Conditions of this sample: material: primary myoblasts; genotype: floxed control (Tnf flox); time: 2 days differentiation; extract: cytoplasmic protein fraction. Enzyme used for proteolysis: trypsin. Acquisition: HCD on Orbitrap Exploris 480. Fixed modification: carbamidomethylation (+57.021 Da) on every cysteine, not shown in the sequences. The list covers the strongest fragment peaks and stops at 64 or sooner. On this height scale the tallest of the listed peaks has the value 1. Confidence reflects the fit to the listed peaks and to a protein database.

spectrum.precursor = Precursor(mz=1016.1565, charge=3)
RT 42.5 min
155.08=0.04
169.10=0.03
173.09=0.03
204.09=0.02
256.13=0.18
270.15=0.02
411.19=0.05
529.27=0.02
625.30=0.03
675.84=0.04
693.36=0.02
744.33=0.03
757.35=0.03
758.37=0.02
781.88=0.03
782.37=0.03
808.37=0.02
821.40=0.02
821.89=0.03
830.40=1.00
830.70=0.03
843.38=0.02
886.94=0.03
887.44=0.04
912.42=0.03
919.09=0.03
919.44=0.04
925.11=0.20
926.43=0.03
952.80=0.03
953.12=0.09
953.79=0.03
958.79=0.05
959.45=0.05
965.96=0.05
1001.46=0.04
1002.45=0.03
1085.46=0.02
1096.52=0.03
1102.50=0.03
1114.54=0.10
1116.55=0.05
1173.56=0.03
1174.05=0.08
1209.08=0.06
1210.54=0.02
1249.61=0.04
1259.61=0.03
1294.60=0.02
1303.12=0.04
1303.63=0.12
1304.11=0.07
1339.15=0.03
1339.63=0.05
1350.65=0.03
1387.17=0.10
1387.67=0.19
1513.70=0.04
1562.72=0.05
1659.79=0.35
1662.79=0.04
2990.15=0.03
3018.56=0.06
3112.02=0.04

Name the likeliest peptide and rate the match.
ATTPASTANSDVSAIPPDTPSKEDNEGFVK
Match confidence: high, 99%

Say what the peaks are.
830.40	y15++
1659.79	y15
925.11	y27+++
1387.67	b15
256.13	b3-H2O
1303.63	y25++ iso1
1387.17	y27++
1209.08	y23++
1116.55	y21++
958.79	y28+++
1562.72	y14
411.19	int PPDT
965.96	y18++
155.08	b2-H2O
1303.12	y25++
675.84	y12++
1249.61	y11
887.44	y16++ iso1
1259.61	y24++
173.09	b2
169.10	int PA
1350.65	y12
625.30	y11++
1173.56	y22++
781.88	y14++
821.89	y15-NH3++
886.94	y16++
270.15	int TPA
808.37	y7
693.36	y6
1294.60	y25-NH3++
821.40	y15-H2O++
529.27	b6